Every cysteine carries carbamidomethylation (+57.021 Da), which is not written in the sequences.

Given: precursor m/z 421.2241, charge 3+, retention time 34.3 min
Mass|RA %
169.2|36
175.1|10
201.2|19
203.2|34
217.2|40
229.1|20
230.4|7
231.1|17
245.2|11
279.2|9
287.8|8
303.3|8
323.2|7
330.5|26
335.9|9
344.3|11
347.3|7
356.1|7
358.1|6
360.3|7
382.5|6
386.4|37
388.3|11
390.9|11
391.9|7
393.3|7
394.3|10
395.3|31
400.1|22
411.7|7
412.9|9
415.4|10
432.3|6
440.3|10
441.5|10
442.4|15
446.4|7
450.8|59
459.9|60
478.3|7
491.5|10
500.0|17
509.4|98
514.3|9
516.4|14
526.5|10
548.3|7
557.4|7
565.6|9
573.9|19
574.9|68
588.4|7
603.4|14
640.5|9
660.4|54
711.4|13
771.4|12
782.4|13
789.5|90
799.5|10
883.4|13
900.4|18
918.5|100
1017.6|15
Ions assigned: 175.1 [y1+ +R], 388.3 [y3+ +NV], 516.4 [y4+ +K], 603.4 [y5+ +S], 660.4 [y6+ +G], 789.5 [y7+ +E], 395.3 [y7++], 918.5 [y8+ +E], 459.9 [y8++], 1017.6 [y9+ +V], 509.4 [y9++], 574.9 [y10++ +M], 245.2 [b2+ +IM], 344.3 [b3+ +V], 771.4 [y7-H2O+], 386.4 [y7-H2O++], 900.4 [y8-H2O+], 450.8 [y8-H2O++], 217.2 [a2+], 330.5 [b6++ or y6++], 415.4 [precursor-H2O+++]
Putative peptide: IMVEEGSKNVR
Assignment confidence: 0.99
Calculated mass: 1260.6496 Da
Intensity explained: 62%
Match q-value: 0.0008
Protein: Dihydrolipoamide acetyltransferase component of pyruvate dehydrogenase complex (PDHX, A0A6J0SUB9)
Neutral mass: 1260.650 Da

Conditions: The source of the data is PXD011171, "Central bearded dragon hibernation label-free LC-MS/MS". Sampled organism(s): Pogona vitticeps. Enzymatic digestion was performed using trypsin. Data acquired on Orbitrap Fusion Lumos. Fragment masses are of low resolution, good to about 0.5 m/z.